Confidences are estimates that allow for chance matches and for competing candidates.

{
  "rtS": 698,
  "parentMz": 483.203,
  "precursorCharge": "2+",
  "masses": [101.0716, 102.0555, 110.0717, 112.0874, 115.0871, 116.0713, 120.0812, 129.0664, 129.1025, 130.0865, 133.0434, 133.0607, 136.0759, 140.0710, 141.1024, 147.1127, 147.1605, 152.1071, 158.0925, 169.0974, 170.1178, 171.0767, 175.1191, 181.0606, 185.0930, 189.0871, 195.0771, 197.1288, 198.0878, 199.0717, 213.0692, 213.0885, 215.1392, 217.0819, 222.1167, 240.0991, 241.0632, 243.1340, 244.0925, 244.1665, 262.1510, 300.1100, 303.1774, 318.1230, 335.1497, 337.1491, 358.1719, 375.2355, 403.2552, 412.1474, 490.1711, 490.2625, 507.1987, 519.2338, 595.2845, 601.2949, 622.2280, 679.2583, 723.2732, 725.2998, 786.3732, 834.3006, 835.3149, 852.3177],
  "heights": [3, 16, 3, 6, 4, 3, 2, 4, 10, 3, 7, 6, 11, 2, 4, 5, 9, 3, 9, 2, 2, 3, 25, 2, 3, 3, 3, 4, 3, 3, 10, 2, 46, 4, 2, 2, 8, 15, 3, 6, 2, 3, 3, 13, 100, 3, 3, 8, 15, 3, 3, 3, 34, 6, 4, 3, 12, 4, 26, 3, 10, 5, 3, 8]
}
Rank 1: LETDGDC[+57.0215]R
Conf.: 99%
PTMs: carbamidomethylation on C7
Elemental formula: C36H60N12O17S
Fragment assignments: y1 (175.1191); y2 (335.1497); y4 (507.1987); y5 (622.2280); y6 (723.2732); y7 (852.3177); b2 (243.1340); y1-NH3 (158.0925); y2-NH3 (318.1230); y4-NH3 (490.1711); y7-H2O (834.3006); a2 (215.1392); int TD-CO (189.0871); int TD-H2O (199.0717); int TD (217.0819); Imm-E (102.0555); Imm-R-NH3 (112.0874); Imm-C(cam) (133.0434)

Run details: The biological material was derived from Drosophila melanogaster. Sample details: extract: affinity pull-down. The protease used was trypsin. MS/MS on Q Exactive, fragmentation by HCD.